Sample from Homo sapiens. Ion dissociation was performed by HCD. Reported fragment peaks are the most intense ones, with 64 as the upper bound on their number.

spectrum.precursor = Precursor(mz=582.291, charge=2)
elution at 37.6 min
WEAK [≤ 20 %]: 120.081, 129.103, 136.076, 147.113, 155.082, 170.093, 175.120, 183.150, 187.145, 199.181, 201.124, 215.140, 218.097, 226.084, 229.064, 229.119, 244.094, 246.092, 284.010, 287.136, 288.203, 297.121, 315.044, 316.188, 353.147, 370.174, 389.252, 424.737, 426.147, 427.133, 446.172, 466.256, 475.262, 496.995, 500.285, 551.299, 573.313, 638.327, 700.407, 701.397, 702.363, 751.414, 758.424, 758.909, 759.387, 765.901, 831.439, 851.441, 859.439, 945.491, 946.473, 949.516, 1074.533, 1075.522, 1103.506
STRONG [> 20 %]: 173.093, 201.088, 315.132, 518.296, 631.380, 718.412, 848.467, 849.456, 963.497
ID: AENMSLETLR, probability 0.99
Modifications: none; Molecular formula: C47H82N14O18S; Matched intensity: 75%; Cleavages seen: 8 of 9; Organism: Homo sapiens; Observed mass: 1162.567 Da; Stretches of unproven order: A1-E2
Explained peaks:
175.120 y1
288.203 y2
389.252 y3
518.296 y4
631.380 y5
718.412 y6
849.456 y7
963.497 y8
201.088 b2
315.132 b3
446.172 b4
500.285 y4-H2O
700.407 y6-H2O
831.439 y7-H2O
945.491 y8-H2O
946.473 y8-NH3
1074.533 y9-H2O
1075.522 y9-NH3
297.121 b3-H2O
173.093 a2
287.136 a3
187.145 int. TL-CO
201.124 int. SL
215.140 int. TL
218.097 int. NM-CO
226.084 int. EN-H2O
244.094 int. EN
246.092 int. NM